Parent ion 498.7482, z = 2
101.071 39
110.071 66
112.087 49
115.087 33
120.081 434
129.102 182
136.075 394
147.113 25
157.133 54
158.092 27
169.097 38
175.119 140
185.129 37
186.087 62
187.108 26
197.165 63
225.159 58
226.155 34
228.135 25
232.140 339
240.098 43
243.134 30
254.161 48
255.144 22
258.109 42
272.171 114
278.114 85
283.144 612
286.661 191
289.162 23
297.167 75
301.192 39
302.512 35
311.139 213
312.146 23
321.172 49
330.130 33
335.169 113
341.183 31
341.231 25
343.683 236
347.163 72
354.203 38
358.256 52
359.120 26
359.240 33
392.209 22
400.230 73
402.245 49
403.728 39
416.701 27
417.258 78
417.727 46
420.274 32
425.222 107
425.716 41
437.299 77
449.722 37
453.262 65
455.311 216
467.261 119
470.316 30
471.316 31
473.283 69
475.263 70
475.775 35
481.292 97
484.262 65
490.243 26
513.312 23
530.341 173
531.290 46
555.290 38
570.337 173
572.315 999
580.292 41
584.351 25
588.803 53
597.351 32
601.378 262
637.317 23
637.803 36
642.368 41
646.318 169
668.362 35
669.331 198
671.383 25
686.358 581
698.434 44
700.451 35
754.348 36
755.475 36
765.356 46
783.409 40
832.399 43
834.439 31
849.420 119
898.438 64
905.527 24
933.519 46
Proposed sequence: FYNPKDGR - 99%
Modifications: none; Monoisotopic mass: 995.4825 Da; Precursor mass error: -0.6 ppm; Intensity explained: 54%; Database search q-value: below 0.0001
Explained peaks: 572.315 = y5; 283.144 = a2; 686.358 = y6; 120.081 = immonium F; 136.075 = immonium Y; 232.140 = y2; 343.683 = y6^2; 311.139 = b2; 669.331 = y6-NH3; 286.661 = y5^2; 175.119 = y1; 849.420 = y7; 335.169 = y6-NH3^2; 278.114 = YN internal; 347.163 = y3; 475.263 = y4; 112.087 = immonium R-NH3; 765.356 = b6; 832.399 = y7-NH3; 555.290 = y5-NH3; 226.155 = PK internal; 341.183 = PKD internal; 416.701 = y7-NH3^2; 158.092 = y1-NH3

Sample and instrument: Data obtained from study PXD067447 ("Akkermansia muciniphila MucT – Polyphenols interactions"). Organism(s): Akkermansia muciniphila ATCC BAA-835. The sample: strain: MucT (ATCC BAA-835); material: cells; medium: basal medium; treatment: vehicle control; time: 21 h. Protease used: trypsin. The peptide ions were fragmented by HCD; the mass spectrometer was Orbitrap Exploris 480.